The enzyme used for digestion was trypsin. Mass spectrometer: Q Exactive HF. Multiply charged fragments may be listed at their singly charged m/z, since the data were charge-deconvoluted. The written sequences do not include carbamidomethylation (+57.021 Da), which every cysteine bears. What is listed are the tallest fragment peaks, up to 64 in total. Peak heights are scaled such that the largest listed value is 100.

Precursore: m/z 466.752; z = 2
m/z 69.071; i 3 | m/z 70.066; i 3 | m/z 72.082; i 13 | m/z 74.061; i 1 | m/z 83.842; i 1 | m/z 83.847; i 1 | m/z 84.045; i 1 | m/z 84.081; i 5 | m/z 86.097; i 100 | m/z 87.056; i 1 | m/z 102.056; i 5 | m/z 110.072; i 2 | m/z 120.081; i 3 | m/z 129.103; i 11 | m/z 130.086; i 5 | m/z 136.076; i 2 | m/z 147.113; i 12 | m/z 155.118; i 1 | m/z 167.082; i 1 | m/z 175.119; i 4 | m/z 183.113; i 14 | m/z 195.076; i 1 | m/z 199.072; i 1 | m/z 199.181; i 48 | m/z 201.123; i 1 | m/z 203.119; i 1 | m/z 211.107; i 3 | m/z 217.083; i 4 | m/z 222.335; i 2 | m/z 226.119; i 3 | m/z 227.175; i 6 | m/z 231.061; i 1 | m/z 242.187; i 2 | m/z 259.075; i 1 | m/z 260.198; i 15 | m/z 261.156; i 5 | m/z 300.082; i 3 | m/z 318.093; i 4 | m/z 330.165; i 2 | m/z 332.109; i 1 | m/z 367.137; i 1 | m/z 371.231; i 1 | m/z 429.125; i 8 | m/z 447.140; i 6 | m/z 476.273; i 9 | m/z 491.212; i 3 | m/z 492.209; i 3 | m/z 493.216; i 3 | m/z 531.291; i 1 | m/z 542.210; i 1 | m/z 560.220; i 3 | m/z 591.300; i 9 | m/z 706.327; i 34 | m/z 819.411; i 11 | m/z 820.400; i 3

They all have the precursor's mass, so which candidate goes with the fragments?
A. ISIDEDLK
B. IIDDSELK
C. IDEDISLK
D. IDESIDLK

B fits best.

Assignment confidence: confident
What each peak is: 84.05 = E-H2O immonium | 84.08 = K-NH3 immonium | 86.10 = L/I immonium | 102.06 = E immonium | 129.10 = y1-H2O | 130.09 = y1-NH3 | 147.11 = y1 | 199.07 = SE-H2O internal | 199.18 = a2 | 217.08 = SE internal | 227.18 = b2 | 231.06 = DD internal | 242.19 = y2-H2O | 260.20 = y2 | 300.08 = DDS-H2O internal | 318.09 = DDS internal | 330.17 = SEL internal | 332.11 = DSE internal | 371.23 = y3-H2O | 447.14 = DDSE internal | 476.27 = y4 | 591.30 = y5 | 706.33 = y6 | 819.41 = y7